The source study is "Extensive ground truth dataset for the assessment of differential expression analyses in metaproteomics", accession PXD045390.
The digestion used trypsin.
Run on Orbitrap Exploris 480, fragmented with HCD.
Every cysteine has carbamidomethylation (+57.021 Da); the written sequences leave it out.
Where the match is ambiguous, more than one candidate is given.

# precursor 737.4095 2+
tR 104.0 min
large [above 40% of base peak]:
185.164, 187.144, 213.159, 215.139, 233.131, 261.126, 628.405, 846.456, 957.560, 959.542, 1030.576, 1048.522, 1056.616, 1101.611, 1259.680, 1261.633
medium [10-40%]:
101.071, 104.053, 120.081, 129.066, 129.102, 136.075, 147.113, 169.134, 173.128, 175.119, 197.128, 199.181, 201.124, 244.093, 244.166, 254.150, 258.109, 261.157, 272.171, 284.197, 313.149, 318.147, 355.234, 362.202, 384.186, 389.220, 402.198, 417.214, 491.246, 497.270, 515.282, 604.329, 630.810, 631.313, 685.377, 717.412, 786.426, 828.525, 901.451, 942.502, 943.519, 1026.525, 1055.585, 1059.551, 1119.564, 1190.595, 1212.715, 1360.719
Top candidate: ITGTAALELLETGGK [high]
Monoisotopic mass: 1472.8086 Da
Precursor mass error: -2.8 ppm
Bond coverage: 12 of 14
Annotated peaks:
mz,ion
129.102,y1-H2O
147.113,y1
187.144,a2
197.128,b2-H2O
215.139,b2
244.166,a3
254.150,b3-H2O
261.157,y3
362.202,y4
491.246,y5
497.270,b6-H2O
515.282,b6
604.329,y6
717.412,y7
846.456,y8
959.542,y9
1030.576,y10
1101.611,y11
1259.680,y13
1360.719,y14
Apparently also in the isolation window: VIAAAFDTPAVGWR, 2+, precursor 737.39. Ions: y1 175.119, b2 213.159, b3 284.197, b4 355.234, y6 685.377, y7 786.426, y8 901.451, y9 1048.522, y10 1119.564, y11 1190.595, y12 1261.633